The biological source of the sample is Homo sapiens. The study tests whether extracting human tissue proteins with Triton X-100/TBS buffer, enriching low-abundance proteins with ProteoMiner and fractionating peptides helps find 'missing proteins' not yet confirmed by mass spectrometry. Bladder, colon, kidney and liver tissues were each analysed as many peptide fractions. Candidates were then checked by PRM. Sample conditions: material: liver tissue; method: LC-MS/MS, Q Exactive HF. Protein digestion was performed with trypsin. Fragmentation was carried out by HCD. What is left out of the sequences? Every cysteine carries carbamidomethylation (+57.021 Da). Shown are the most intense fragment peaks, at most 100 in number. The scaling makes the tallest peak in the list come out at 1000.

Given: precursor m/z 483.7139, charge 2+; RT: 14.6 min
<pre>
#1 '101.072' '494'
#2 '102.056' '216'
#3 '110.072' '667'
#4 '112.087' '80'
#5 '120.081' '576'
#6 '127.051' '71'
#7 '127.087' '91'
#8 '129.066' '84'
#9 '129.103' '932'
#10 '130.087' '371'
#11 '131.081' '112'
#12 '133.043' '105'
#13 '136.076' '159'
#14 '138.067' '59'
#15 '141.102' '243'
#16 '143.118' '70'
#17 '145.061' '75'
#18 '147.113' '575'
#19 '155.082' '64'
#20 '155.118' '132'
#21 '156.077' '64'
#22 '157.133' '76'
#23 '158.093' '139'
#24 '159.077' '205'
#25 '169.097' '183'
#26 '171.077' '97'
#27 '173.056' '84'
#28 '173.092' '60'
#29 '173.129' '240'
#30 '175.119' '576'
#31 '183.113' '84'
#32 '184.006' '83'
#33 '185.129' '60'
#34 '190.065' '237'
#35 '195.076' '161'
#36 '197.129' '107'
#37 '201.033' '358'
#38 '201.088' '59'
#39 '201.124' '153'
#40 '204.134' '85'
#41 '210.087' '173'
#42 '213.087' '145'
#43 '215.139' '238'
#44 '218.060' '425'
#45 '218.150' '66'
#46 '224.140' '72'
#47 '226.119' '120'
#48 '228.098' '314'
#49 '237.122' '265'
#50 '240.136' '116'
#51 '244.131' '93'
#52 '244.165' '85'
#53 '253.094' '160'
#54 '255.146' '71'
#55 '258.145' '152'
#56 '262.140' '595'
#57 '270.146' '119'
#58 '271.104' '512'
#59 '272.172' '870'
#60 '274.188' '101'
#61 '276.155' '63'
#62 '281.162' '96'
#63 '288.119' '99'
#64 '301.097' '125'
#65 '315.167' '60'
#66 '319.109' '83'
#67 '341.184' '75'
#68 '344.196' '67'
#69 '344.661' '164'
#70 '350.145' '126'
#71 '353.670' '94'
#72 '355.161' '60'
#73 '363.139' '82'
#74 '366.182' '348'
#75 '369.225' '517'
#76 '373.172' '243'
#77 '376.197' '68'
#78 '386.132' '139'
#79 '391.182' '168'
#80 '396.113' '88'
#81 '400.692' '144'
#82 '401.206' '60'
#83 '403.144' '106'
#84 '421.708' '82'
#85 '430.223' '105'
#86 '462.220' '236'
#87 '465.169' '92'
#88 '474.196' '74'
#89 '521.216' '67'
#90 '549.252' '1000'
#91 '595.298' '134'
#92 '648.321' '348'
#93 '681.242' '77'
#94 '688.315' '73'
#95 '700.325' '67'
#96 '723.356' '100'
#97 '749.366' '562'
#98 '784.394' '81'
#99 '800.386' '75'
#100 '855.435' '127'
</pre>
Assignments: 147.113 [y1]; 262.140 [y2]; 391.182 [y3]; 462.220 [y4]; 549.252 [y5]; 648.321 [y6]; 749.366 [y7]; 218.060 [b2]; 319.109 [b3]; 129.103 [y1-H2O]; 130.087 [y1-NH3]; 244.131 [y2-H2O]; 373.172 [y3-H2O]; 366.182 [y7-H2O++]; 301.097 [b3-H2O]; 190.065 [a2]; 240.136 [int. VSA-H2O]; 258.145 [int. VSA]; 288.119 [int. SAE]; 403.144 [int. SAED]; 102.056 [Imm-E]; 133.043 [Imm-C(cam)]
Candidate peptides:
  GCTVSAEDK: 0.99
Modifications: only the fixed ones | Molecular formula: C37H63N11O17S | Theoretical neutral mass: 965.4124 Da | Mass error: +0.9 ppm | Backbone bonds with an ion: 7 of 8 | Source protein: Guanine nucleotide-binding protein G(i) subunit alpha-2 (GNAI2, P04899) | Protein's organism: Homo sapiens | Observed mass: 965.413 Da | Order not shown by the fragments: G1-C2